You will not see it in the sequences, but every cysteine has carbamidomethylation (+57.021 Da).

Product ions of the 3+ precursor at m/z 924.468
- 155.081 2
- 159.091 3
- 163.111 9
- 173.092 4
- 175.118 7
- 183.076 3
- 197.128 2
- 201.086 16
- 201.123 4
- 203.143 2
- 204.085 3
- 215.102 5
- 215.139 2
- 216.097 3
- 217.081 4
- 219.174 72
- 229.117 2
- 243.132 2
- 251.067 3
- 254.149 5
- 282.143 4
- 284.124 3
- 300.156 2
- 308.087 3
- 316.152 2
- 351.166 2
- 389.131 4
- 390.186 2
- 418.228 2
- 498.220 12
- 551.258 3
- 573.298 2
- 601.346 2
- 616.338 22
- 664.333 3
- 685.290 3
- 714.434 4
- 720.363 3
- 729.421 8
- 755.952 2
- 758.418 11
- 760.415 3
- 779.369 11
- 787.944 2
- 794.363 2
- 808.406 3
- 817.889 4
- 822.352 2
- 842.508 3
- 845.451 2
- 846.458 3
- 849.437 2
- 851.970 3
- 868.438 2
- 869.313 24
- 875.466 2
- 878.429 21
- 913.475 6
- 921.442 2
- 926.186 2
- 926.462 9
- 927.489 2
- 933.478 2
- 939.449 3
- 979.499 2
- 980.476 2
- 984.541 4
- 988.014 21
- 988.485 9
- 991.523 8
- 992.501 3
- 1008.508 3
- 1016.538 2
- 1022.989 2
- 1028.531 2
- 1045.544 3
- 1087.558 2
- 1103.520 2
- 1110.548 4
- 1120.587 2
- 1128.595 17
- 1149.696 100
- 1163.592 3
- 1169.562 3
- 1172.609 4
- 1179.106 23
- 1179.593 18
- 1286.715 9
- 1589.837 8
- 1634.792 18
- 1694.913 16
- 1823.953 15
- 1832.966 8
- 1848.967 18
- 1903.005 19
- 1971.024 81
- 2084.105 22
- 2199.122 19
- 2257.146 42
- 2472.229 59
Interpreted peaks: 175.118 y1, 616.338 y6, 729.421 y7, 842.508 y8, 1149.696 y11, 1694.913 y16, 1823.953 y17, 1971.024 y18, 2084.105 y19, 2199.122 y20, 1179.106 y22^2, 2472.229 y23, 201.086 b2, 300.156 b3, 183.076 b2-H2O, 282.143 b3-H2O, 498.220 b5-H2O, 173.092 a2, 201.123 internal DI-CO, 215.102 internal VD, 217.081 internal DT, 229.117 internal DI, 389.131 internal DTGD
Suggested sequence: EAVDTGDIFESFSSHPPLILPLGSSR
Probability: 0.99
PTMs: none | Backbone bonds with an ion: 13 of 25 | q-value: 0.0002 | Protein match: Ras-interacting protein 1 (RASIP1, Q5U651) | Protein positions: 893-918 | Species: Homo sapiens | Precursor neutral mass: 2770.382 Da | Residues the ladder does not order: E1-A2, T5-G6, S11-H15, P16-L18, P21-S25

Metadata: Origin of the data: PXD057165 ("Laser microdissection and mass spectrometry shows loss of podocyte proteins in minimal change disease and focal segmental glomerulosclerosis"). This one is from Homo sapiens. The sample was digested using trypsin. The measurements were made on Q Exactive.